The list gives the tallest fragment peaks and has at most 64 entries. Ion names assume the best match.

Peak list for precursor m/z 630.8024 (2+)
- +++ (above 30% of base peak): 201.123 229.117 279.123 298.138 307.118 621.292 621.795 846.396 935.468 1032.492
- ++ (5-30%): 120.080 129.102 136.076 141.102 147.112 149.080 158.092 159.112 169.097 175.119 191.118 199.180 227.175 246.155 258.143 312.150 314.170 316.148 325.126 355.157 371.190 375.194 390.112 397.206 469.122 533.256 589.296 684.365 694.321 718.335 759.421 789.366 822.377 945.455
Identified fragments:
| m/z | ion |
|---|---|
| 846.396 | y8 |
| 201.123 | a2 |
| 1032.492 | y10 |
| 229.117 | b2 |
| 621.795 | prec-H2O++ |
| 298.138 | b3-H2O |
| 945.455 | y9 |
| 175.119 | y1 |
| 718.335 | y6 |
| 316.148 | b3 |
| 589.296 | y5 |
| 246.155 | y2 |
| 789.366 | y7 |
| 158.092 | y1-NH3 |
| 397.206 | b4-H2O |
| 375.194 | y3 |
Candidates, best first:
1) VESVGAEVDEAR, very likely
Monoisotopic mass: 1259.5994 Da | Mass error: -7.2 ppm | Intensity explained: 52% | Backbone bonds with an ion: 9 of 11 | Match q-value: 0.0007 | Species: Saccharomyces cerevisiae | Cleavage: one end was not made by the enzyme | Order taken from the database: V1-E2, V8-D9

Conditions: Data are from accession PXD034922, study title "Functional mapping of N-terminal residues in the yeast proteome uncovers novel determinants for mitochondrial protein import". Sample: Saccharomyces cerevisiae. Proteolytic enzyme: trypsin. The instrument in this experiment was Q Exactive; ions were fragmented by HCD.